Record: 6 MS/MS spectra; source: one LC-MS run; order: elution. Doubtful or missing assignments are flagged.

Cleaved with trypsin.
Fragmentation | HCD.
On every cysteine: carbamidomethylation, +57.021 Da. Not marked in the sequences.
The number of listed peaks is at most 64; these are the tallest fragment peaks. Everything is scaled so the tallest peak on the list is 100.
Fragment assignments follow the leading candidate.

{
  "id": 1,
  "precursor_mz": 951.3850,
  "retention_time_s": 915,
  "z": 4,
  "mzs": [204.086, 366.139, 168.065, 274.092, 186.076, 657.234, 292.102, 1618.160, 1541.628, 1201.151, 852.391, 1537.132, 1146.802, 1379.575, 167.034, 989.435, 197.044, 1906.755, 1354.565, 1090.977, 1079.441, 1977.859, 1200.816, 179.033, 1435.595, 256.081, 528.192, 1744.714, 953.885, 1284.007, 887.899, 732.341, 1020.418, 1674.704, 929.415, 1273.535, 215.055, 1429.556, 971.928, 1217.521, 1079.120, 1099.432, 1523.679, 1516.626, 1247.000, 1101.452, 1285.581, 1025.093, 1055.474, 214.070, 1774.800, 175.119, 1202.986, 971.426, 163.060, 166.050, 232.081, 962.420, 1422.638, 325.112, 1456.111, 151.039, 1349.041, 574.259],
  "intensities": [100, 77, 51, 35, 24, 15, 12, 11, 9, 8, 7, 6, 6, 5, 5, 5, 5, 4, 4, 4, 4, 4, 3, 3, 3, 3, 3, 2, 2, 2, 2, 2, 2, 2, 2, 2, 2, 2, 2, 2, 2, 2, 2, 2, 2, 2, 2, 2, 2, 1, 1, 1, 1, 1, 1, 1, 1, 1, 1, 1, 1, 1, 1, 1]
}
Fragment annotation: 175.12 is y(1) +R; 1285.58 is y(11); 1422.64 is y(12) +H; 1523.68 is y(13) +T; 168.07 is HexNAc-2H2O oxonium; 186.08 is HexNAc-H2O oxonium; 204.09 is HexNAc oxonium; 274.09 is NeuAc-H2O oxonium; 292.10 is NeuAc oxonium; 366.14 is HexHexNAc oxonium; 528.19 is Hex2HexNAc oxonium; 657.23 is HexHexNAcNeuAc oxonium; 887.90 is Y0^2; 989.44 is Y1^2; 1090.98 is Y2^2; 1774.80 is Y0; 1977.86 is Y1
Proposed peptide: NHTHGACLVECPSHR, glycosylated (about 2028 Da of glycan, composition uncertain)
Posterior probability: 0.90

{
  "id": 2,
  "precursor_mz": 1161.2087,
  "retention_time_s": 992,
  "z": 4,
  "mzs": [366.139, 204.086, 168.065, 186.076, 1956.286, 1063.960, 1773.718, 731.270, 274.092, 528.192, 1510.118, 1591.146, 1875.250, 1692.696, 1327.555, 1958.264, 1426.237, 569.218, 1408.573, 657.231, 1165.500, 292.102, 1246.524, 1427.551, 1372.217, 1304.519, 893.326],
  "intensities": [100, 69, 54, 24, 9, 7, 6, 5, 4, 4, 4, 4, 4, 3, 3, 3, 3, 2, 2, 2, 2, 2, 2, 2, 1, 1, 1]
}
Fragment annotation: none
Proposed peptide: unknown

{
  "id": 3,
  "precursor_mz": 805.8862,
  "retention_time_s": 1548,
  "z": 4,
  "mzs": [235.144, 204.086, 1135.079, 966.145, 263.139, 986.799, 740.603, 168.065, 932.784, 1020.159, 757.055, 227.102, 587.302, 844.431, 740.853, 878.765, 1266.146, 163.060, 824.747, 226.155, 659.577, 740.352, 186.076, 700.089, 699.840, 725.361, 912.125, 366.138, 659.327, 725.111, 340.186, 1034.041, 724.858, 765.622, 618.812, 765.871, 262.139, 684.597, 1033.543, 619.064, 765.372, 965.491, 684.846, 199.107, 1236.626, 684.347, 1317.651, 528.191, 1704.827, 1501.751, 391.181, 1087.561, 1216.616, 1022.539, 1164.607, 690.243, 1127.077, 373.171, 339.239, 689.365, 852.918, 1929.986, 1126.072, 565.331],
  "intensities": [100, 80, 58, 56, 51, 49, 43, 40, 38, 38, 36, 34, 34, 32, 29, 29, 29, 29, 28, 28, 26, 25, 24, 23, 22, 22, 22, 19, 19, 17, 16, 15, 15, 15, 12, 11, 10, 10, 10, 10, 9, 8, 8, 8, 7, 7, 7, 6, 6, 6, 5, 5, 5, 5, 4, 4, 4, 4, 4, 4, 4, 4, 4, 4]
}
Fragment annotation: 262.14 is y(2) +DK; 391.18 is y(3) +E; 587.30 is y(5) +PV; 1317.65 is y(12); 659.33 is y(12)^2; 1501.75 is y(14) +PS; 1033.54 is y(19)^2; 689.37 is y(19)^3; 263.14 is b(2) +VY; 1034.04 is b(19)^2; 373.17 is y(3)-H2O; 235.14 is a(2); 168.07 is HexNAc-2H2O oxonium; 186.08 is HexNAc-H2O oxonium; 204.09 is HexNAc oxonium; 366.14 is HexHexNAc oxonium; 528.19 is Hex2HexNAc oxonium; 684.35 is Y2^4; 724.86 is Y3^4; 765.37 is Y4^4; 844.43 is Y1^3; 912.13 is Y2^3; 966.15 is Y3^3; 1020.16 is Y4^3; 1164.61 is Y0^2; 1266.15 is Y1^2; 199.11 is PE-CO internal; 226.16 is PK internal; 227.10 is PE internal; 339.24 is LPK internal; 340.19 is PEL internal; 565.33 is PELPK internal; 684.60 is Y2^4 M+1; 684.85 is Y2^4 M+2; 725.11 is Y3^4 M+1; 725.36 is Y3^4 M+2; 765.62 is Y4^4 M+1; 765.87 is Y4^4 M+2
Proposed peptide: VYPELPKPSISSN(+892.32)NSKPVEDK
Posterior probability: 0.90

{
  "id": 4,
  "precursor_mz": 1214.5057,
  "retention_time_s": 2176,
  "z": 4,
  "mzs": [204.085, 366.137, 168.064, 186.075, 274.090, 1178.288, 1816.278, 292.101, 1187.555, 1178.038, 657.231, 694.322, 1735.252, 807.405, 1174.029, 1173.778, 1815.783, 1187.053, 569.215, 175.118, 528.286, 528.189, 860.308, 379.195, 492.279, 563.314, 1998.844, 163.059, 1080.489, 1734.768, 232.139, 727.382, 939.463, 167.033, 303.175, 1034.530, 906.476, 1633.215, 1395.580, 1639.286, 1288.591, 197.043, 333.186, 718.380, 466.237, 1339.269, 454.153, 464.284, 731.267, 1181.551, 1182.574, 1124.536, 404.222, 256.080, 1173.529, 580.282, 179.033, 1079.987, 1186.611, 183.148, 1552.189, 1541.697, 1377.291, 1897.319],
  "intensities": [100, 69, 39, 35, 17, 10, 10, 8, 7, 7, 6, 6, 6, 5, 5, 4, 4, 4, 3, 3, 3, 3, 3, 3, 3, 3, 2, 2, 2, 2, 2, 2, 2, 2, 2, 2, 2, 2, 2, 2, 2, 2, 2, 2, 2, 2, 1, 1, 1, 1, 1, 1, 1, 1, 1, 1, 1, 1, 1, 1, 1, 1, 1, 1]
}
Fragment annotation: 175.12 is y(1) +R; 232.14 is y(2) +G; 333.19 is y(3) +T; 404.22 is y(4) +A; 718.38 is y(7) +SNL; 1124.54 is y(10) +CFV; 168.06 is HexNAc-2H2O oxonium; 186.08 is HexNAc-H2O oxonium; 204.09 is HexNAc oxonium; 274.09 is NeuAc-H2O oxonium; 292.10 is NeuAc oxonium; 366.14 is HexHexNAc oxonium; 528.19 is Hex2HexNAc oxonium; 657.23 is HexHexNAcNeuAc oxonium; 1187.05 is Y1^2; 1288.59 is Y2^2; 1187.56 is Y1^2 M+1
Proposed peptide: ITPNNN(+2684.97)GTYACFVSNLATGR
Posterior probability: 0.90

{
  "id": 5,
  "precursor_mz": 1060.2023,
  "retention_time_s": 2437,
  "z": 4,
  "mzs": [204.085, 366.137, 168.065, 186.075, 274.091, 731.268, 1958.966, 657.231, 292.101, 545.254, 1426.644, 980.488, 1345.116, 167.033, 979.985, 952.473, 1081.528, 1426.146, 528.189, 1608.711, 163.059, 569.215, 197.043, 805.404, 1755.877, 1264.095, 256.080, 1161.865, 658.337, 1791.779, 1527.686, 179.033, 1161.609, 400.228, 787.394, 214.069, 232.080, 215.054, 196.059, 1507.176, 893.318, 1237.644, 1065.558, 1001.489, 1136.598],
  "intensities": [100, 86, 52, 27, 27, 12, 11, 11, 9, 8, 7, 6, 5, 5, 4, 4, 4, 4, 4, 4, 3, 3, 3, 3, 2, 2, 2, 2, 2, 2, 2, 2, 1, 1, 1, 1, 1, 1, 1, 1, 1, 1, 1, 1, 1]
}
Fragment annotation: 545.25 is y(5); 658.34 is y(6) +L; 805.40 is y(7) +F; 952.47 is y(8) +F; 1065.56 is y(9) +I; 1136.60 is y(10) +A; 1237.64 is y(11) +T; 787.39 is b(8)-NH3; 1081.53 is b(10)-NH3; 168.07 is HexNAc-2H2O oxonium; 186.08 is HexNAc-H2O oxonium; 204.09 is HexNAc oxonium; 274.09 is NeuAc-H2O oxonium; 292.10 is NeuAc oxonium; 366.14 is HexHexNAc oxonium; 528.19 is Hex2HexNAc oxonium; 657.23 is HexHexNAcNeuAc oxonium; 979.99 is Y1^2; 1755.88 is Y0; 1958.97 is Y1; 980.49 is Y1^2 M+1
Proposed peptide: YLGN(+2481.89)ATAIFFLPDEGK
Posterior probability: 0.90

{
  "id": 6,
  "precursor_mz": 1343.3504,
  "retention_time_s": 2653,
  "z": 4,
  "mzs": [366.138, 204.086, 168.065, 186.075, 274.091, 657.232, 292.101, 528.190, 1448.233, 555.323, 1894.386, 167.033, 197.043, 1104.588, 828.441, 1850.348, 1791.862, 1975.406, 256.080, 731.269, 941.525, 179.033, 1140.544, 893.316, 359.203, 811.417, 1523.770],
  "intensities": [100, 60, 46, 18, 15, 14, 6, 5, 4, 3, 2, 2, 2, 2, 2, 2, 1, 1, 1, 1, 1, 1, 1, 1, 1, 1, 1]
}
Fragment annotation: none
Proposed peptide: not identified